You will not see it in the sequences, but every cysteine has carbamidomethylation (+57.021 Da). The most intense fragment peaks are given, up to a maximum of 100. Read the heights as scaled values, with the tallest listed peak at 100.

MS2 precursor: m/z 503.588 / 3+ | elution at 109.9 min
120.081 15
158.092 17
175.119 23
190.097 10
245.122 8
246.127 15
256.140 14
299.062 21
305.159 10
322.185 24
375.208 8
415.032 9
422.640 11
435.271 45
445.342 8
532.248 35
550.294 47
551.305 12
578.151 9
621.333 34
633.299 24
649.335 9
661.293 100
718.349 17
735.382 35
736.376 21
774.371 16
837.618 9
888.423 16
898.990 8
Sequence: [Formyl]-ARFEELNADLFR (90%)
Mods: formylation on the N-terminus
Calculated mass: 1507.7419 Da
Explained intensity: 76%
Cleavages seen: 9 of 11
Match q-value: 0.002
Measured neutral mass: 1507.742 Da
Annotated peaks: 120.08 (imm. F); 158.09 (y1-NH3); 175.12 (y1); 256.14 (b2); 305.16 (y2-NH3); 322.19 (y2); 375.21 (a3); 435.27 (y3); 532.25 (b4); 550.29 (y4); 621.33 (y5); 633.30 (a5); 661.29 (b5); 718.35 (y6-NH3); 735.38 (y6); 774.37 (b6); 888.42 (b7)

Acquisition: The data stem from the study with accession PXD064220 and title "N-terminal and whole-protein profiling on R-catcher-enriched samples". Sample source (organism): Homo sapiens. Recorded for this sample: material: cell line lysate, R-catcher-enriched proteins; treatment: R-catcher pull-down (N-terminal arginylation binder); extract: whole-protein tryptic digest, high-pH RPLC fractionated; fraction: high-pH fraction 06. Enzymatic digestion was performed using trypsin. Instrument: Q Exactive (fragmentation by HCD).